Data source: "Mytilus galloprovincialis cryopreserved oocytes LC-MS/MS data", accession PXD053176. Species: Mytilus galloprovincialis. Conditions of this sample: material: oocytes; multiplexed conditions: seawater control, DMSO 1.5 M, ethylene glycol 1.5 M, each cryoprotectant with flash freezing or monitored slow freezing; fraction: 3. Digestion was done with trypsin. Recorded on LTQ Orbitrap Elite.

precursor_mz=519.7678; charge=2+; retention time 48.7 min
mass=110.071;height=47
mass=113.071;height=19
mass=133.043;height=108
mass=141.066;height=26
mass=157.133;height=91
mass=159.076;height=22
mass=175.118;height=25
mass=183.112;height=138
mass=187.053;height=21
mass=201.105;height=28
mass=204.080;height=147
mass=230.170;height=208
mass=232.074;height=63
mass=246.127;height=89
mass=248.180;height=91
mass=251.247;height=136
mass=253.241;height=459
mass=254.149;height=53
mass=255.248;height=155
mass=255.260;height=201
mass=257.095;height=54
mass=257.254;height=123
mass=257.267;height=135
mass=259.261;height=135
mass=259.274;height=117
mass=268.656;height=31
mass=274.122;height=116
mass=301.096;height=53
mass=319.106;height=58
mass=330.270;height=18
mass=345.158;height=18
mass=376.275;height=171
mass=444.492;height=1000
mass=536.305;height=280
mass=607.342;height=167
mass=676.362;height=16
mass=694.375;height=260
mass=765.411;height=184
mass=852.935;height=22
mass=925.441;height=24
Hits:
1. LC[Carbamidomethyl]ASAC[Carbamidomethyl]K[TMT6plex] [99%]
Modifications: carbamidomethylation on C2, carbamidomethylation on C6 and a TMT 6/10/11-plex tag on K7
Molecular formula: C39[13C]4H76N11[15N]O13S2
Calculated monoisotopic mass: 1037.5201 Da
Explained intensity: 34%
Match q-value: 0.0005
Order not shown by the fragments: none
Matched peaks:
m/z 133.043: imm C(cam)
m/z 230.170: cleaved tag
m/z 246.127: a2
m/z 274.122: b2
m/z 301.096: int. C[Carbamidomethyl]AS-H2O
m/z 319.106: int. C[Carbamidomethyl]AS
m/z 345.158: b3
m/z 376.275: y1
m/z 536.305: y2
m/z 607.342: y3
m/z 676.362: y4-H2O
m/z 694.375: y4
m/z 765.411: y5
m/z 925.441: y6